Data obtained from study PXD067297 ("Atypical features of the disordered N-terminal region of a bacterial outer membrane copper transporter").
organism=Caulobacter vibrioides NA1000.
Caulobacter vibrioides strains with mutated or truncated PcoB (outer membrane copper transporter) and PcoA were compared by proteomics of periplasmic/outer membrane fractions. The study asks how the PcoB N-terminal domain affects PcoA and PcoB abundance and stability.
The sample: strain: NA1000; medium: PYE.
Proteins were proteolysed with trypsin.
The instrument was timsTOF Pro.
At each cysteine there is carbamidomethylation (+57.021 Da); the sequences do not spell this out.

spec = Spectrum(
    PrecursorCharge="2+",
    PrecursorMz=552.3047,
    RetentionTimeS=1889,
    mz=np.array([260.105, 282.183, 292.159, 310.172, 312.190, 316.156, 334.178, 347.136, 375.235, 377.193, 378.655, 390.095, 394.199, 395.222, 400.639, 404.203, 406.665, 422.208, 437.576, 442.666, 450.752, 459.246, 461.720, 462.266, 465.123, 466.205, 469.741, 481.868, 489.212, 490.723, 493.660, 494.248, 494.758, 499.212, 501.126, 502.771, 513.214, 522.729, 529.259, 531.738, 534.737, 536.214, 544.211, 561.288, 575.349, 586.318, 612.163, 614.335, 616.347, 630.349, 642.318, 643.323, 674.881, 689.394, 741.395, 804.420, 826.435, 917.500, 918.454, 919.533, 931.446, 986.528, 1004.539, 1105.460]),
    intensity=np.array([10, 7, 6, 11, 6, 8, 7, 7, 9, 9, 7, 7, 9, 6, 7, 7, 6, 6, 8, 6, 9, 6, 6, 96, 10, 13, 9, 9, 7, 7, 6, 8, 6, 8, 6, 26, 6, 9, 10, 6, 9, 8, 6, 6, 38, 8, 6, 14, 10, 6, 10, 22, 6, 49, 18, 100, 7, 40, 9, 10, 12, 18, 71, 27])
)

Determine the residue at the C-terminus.
The residue is arginine (R).

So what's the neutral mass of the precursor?
1102.595 Da, from (m/z − 1.00728) × 2.

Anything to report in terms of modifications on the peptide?
Modifications to report: none.

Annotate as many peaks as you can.
| m/z | ion |
|---|---|
| 375.235 | y3+ +SIR |
| 462.266 | y4+ +S |
| 575.349 | y5+ +I |
| 689.394 | y6+ +N |
| 804.420 | y7+ +D |
| 917.500 | y8+ +L |
| 1004.539 | y9+ +S |
| 502.771 | y9++ |
| 529.259 | b5+ |
| 394.199 | y7-NH3++ |
| 986.528 | y9-H2O+ |
| 282.183 | b3-H2O+ |

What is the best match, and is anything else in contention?
VSLDNISSIR
Confidence in the match: almost certain, 99%

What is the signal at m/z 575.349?
The ion at m/z 575.349 is y5+, corresponding to the last 5 residues (ISSIR), charge 1+.

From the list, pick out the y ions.
y3, y4, y5, y6, y7, y8 and y9.

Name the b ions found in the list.
b5.